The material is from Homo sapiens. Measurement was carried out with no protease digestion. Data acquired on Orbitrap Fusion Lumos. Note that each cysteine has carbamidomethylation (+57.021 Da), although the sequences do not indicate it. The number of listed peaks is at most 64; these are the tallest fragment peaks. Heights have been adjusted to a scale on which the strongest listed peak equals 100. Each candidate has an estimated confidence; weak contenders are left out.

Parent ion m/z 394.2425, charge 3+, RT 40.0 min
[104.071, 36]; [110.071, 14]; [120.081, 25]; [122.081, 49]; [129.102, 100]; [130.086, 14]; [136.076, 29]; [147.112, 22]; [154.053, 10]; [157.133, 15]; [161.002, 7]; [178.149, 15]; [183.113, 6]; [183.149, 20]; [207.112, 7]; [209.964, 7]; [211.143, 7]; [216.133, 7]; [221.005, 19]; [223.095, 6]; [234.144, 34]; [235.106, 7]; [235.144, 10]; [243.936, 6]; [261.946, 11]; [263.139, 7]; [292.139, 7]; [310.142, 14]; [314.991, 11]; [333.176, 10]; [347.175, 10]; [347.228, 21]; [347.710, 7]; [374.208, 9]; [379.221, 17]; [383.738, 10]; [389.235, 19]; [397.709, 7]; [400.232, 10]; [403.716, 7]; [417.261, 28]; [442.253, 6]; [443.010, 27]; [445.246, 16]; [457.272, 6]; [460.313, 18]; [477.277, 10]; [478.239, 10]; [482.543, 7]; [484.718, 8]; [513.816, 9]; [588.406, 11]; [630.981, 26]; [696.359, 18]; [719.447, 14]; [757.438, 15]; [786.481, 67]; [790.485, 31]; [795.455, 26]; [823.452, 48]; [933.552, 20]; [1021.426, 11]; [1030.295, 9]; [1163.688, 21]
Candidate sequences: {"KVYAMKLLSK": "99%"}
Formula: C55H97N13O13S | Matched intensity: 31% | Backbone bonds with an ion: 8 of 9 | Neutral mass: 1179.706 Da | Order not fixed by the main ion series: K1-V2
Fragment ions: 147.112 (y1) | 234.144 (y2) | 347.228 (y3) | 460.313 (y4) | 588.406 (y5) | 719.447 (y6) | 790.485 (y7) | 477.277 (y8^2) | 129.102 (y1-H2O) | 130.086 (y1-NH3) | 216.133 (y2-H2O) | 211.143 (b2-NH3) | 374.208 (b3-NH3) | 445.246 (b4-NH3) | 136.076 (imm(Y))